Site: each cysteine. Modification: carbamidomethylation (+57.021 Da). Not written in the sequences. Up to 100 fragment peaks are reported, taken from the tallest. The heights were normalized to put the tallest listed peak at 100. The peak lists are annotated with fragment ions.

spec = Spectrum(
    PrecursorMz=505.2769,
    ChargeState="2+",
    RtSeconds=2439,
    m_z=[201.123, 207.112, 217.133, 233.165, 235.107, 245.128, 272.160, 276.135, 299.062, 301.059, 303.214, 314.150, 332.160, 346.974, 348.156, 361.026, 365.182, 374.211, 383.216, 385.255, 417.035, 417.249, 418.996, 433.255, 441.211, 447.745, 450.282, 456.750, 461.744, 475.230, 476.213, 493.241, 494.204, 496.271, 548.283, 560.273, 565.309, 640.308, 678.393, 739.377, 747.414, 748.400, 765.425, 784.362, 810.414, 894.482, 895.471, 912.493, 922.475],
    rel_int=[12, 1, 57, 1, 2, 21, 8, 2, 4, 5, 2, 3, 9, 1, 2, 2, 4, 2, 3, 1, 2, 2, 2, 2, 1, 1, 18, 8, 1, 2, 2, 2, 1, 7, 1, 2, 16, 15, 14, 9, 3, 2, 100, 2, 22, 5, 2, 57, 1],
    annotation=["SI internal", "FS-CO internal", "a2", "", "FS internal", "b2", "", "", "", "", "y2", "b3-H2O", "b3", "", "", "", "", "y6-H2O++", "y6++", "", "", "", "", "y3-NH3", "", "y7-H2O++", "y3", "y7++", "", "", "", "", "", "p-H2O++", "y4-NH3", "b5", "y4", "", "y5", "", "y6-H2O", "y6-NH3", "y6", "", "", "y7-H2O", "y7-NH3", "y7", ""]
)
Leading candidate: PFSIDFKR, probability 99%
Molecular formula: C48H72N12O12
Calculated monoisotopic mass: 1008.5393 Da
Intensity explained: 79%
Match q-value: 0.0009
Protein's organism: Chaetomium thermophilum
Precursor neutral mass: 1008.539 Da
Peptide ends: one end was not made by the enzyme
Residues whose order the peaks leave open: K7-R8

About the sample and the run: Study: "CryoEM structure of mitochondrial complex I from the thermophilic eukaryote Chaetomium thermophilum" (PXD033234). The sample analysed here came from Thermochaetoides thermophila. Sample details: material: purified mitochondrial complex I. Protein cleavage by trypsin. Setup: Orbitrap Fusion Lumos, HCD.